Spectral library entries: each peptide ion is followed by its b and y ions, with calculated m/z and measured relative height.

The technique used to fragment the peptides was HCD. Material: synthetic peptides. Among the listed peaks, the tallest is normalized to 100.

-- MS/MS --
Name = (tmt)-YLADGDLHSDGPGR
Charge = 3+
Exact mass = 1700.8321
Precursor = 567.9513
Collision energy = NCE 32
mass/charge|intensity|Ion
175.119|14|y1
232.140|1|y2
329.193|2|y3
363.170|50|y7^2
386.215|58|y4
393.234|9|b1
419.712|27|y8^2
477.225|2|y9^2
501.242|17|y5
505.736|13|y10^2
506.318|9|b2
557.790|14|b8^2
577.355|10|b3
588.274|82|y6
601.306|7|b9^2
655.310|2|y13^2
658.820|11|b10^2
687.330|5|b11^2
692.382|28|b4
725.333|21|y7
749.403|5|b5
764.367|6|b13^2
838.417|3|y8
864.430|100|b6
977.514|47|b7

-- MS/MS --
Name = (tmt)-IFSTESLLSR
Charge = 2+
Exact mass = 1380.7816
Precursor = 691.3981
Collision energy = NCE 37
mass/charge|intensity|Ion
175.119|63|y1
262.151|8|y2
343.254|74|b1
375.235|5|y3
488.319|6|y4
490.323|19|b2
575.351|42|y5
577.355|15|b3
678.402|17|b4
704.394|5|y6
805.441|9|y7
807.445|39|b5
892.473|36|y8
894.477|55|b6
1007.561|30|b7
1039.542|100|y9
1120.645|14|b8

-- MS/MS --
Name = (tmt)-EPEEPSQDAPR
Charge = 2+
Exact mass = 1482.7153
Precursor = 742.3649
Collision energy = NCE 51
mass/charge|intensity|Ion
175.119|95|y1
272.172|40|y2
343.209|100|y3
359.213|88|b1
456.266|14|b2
458.236|5|y4
585.308|38|b3
673.326|3|y6
714.351|33|b4
770.379|22|y7
811.404|2|b5
898.436|1|b6
899.422|4|y8
1028.464|1|y9
1125.517|4|y10

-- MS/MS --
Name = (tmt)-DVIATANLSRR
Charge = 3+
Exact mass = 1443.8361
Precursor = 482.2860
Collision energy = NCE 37
mass/charge|intensity|Ion
166.114|2|y2^2
175.119|42|y1
209.630|2|y3^2
266.172|7|y4^2
323.193|5|y5^2
345.197|34|b1
358.712|7|y6^2
409.236|6|y7^2
418.252|10|y3
444.266|100|b2
444.754|10|y8^2
501.296|12|y9^2
531.336|6|y4
550.830|30|y10^2
557.350|89|b3
628.387|80|b4
635.869|13|b10^2
645.379|43|y5
716.416|9|y6
729.434|25|b5
817.464|7|y7
888.501|9|y8
914.514|11|b7
1001.585|2|y9

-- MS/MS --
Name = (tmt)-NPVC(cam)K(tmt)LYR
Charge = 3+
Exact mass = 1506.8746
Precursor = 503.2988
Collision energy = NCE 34
mass/charge|intensity|Ion
175.119|69|y1
338.182|5|y2
344.213|76|b1
404.766|3|y4^2
441.266|4|b2
451.266|5|y3
484.781|4|y5^2
529.315|70|b5^2
534.315|2|y6^2
540.334|9|b3
582.842|100|y7^2
585.857|65|b6^2
667.389|54|b7^2
700.365|2|b4
968.555|3|y5
1164.676|3|y7

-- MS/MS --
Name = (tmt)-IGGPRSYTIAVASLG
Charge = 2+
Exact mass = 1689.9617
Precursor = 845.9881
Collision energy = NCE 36
mass/charge|intensity|Ion
189.123|10|y2
276.155|2|y3
343.254|7|b1
400.276|2|b2
457.297|2|b3
517.298|3|y6
531.301|10|b8^2
587.843|27|b9^2
623.361|100|b10^2
672.896|65|b11^2
708.414|51|b12^2
751.930|27|b13^2
808.472|2|b14^2
1061.594|4|b8
1174.678|4|b9
1245.715|13|b10
1344.784|5|b11
1348.722|4|y14
1415.821|3|b12
1502.853|3|b13

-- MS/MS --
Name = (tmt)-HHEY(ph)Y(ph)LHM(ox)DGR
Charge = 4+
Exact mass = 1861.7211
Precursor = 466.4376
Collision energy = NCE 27
mass/charge|intensity|Ion
232.140|49|y2
247.605|6|y4^2
252.648|36|b2^2
316.134|6|y5^2
317.169|28|b3^2
347.167|27|y3
367.229|100|b1
438.684|8|b4^2
453.821|9|y9^3
457.182|76|b7^3
494.203|35|y4
499.507|77|y10^3
504.288|18|b2
506.194|15|b8^3
544.537|31|b9^3
560.199|19|b5^2
615.706|23|y8^2
616.741|7|b6^2
631.262|9|y5
680.227|14|y9^2

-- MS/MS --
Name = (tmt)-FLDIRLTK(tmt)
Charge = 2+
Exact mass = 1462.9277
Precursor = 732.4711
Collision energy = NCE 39
mass/charge|intensity|Ion
373.758|3|y4^2
376.276|12|y1
377.239|17|b1
430.300|100|y5^2
437.771|2|b5^2
477.323|9|y2
487.813|3|y6^2
490.323|8|b2
544.355|2|y7^2
544.837|2|b7^2
590.407|13|y3
605.350|51|b3
718.434|3|b4
746.509|2|y4
859.593|34|y5
874.535|3|b5
974.620|3|y6
1087.704|3|y7
1088.667|2|b7

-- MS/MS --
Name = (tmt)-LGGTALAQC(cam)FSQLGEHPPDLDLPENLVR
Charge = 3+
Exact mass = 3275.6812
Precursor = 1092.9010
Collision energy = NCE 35
mass/charge|intensity|Ion
175.119|20|y1
343.254|14|b1
400.276|5|b2
457.297|4|b3
501.314|15|y4
558.345|9|b4
629.382|24|b5
640.846|7|y11^2
689.372|47|y12^2
727.410|30|y6
742.466|39|b6
757.902|6|y13^2
813.503|34|b7
840.494|75|y7
850.934|3|y15^2
941.562|28|b8
950.483|14|b16^2
955.521|10|y8
999.009|3|b17^2
1068.605|28|y9
1101.592|18|b9
1105.049|4|b19^2
1183.632|14|y10
1219.105|10|b21^2
1248.661|13|b10
1275.647|5|b22^2
1280.684|33|y11
1335.693|17|b11
1377.737|100|y12
1445.716|3|b25^2
1463.751|14|b12
1514.796|7|y13
1576.835|9|b13
1633.857|5|b14
1700.860|10|y15
1762.900|18|b15

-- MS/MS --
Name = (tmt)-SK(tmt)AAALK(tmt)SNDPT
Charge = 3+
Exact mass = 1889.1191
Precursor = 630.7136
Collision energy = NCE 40
mass/charge|intensity|Ion
217.118|100|y2
317.202|19|b1
332.145|8|y3
337.734|23|b2^2
373.252|31|b3^2
408.771|58|b4^2
444.289|62|b5^2
500.831|27|b6^2
674.460|4|b2
745.497|8|b3
779.998|12|b9^2
816.534|15|b4
837.511|23|b10^2
887.571|15|b5
890.478|8|y6
1000.656|12|b6
1074.599|4|y8

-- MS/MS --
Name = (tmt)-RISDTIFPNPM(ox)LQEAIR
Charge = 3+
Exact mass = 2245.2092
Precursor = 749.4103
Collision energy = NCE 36
mass/charge|intensity|Ion
175.119|21|y1
193.639|1|b1^2
288.203|4|y2
351.211|68|b4^2
359.240|15|y3
386.271|4|b1
401.735|52|b5^2
438.734|1|y7^2
458.277|67|b6^2
487.260|65|y8^2
488.283|19|y4
499.355|1|b2
531.811|100|b7^2
544.282|2|y9^2
580.337|18|b8^2
586.387|1|b3
592.808|7|y10^2
616.341|29|y5
637.359|45|b9^2
666.342|5|y11^2
685.885|4|b10^2
701.414|37|b4
729.425|57|y6
759.403|7|b11^2
802.462|36|b5
876.461|12|y7
879.974|1|b13^2
915.546|62|b6
944.495|1|b14^2
973.514|58|y8
1062.615|80|b7
1087.556|13|y9
1159.667|1|b8
1184.609|35|y10
1273.710|36|b9
1331.678|4|y11
1545.809|1|y13

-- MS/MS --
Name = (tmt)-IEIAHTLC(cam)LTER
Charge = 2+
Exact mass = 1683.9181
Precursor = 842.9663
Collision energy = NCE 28
mass/charge|intensity|Ion
175.119|65|y1
343.254|67|b1
447.766|12|b6^2
472.297|100|b2
504.308|7|b7^2
584.323|11|b8^2
585.381|51|b3
640.865|9|b9^2
656.418|69|b4
678.324|10|y5
755.910|14|b11^2
791.408|21|y6
793.477|21|b5
892.456|28|y7
894.525|19|b6
1029.515|39|y8
1100.552|56|y9
1167.639|8|b8
1213.636|36|y10
1342.678|51|y11
1510.814|11|b11

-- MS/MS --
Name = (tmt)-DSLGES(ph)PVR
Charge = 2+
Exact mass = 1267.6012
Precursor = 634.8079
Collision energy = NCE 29
mass/charge|intensity|Ion
175.119|57|y1
345.197|20|b1
371.240|100|y3
432.229|6|b2
538.238|3|y4
545.313|9|b3
602.335|13|b4
731.377|15|b5
924.419|3|y8
1094.497|5|b8